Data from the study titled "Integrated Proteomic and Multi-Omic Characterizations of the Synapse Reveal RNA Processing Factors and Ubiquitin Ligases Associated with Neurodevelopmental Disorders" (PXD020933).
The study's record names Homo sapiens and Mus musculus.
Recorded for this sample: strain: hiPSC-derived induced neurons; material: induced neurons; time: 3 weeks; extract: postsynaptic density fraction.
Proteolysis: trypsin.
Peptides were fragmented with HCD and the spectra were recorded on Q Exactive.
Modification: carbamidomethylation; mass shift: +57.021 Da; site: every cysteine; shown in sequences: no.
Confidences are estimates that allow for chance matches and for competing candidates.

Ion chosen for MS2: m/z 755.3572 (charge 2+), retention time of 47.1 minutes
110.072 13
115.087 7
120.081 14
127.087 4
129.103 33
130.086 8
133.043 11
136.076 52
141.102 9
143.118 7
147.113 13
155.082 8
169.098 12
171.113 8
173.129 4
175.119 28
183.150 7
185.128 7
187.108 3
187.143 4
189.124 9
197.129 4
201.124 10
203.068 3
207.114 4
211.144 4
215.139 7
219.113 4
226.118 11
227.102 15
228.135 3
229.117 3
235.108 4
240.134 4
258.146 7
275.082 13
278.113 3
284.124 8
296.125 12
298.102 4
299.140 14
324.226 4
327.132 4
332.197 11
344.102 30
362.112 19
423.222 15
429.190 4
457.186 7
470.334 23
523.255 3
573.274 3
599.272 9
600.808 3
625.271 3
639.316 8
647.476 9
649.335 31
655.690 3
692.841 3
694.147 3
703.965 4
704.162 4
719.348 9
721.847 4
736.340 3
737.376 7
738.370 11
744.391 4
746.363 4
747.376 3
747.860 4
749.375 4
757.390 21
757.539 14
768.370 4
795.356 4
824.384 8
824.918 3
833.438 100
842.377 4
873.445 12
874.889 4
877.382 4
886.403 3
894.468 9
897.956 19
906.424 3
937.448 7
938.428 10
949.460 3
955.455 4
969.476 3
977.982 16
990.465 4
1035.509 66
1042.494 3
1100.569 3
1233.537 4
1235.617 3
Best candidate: CNSIPAEYISAER 90%
Mods: only the fixed ones; Calculated mass: 1508.6929 Da; Precursor mass error: +4.6 ppm; Share of listed intensity explained: 25%; Bond coverage: 5 of 12; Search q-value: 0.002; Protein: Plexin-A3 (PLXNA3, P51805); Residues the ladder does not order: C1-N2, P5-E7, Y8-E12
Matched peaks:
- 175.12: y1
- 738.37: y6
- 1035.51: y9
- 1235.62: y11
- 275.08: b2
- 362.11: b3
- 344.10: b3-H2O
- 457.19: b4-H2O
- 625.27: b6-H2O
- 133.04: a1
- 746.36: prec-H2O^2
- 136.08: Y immonium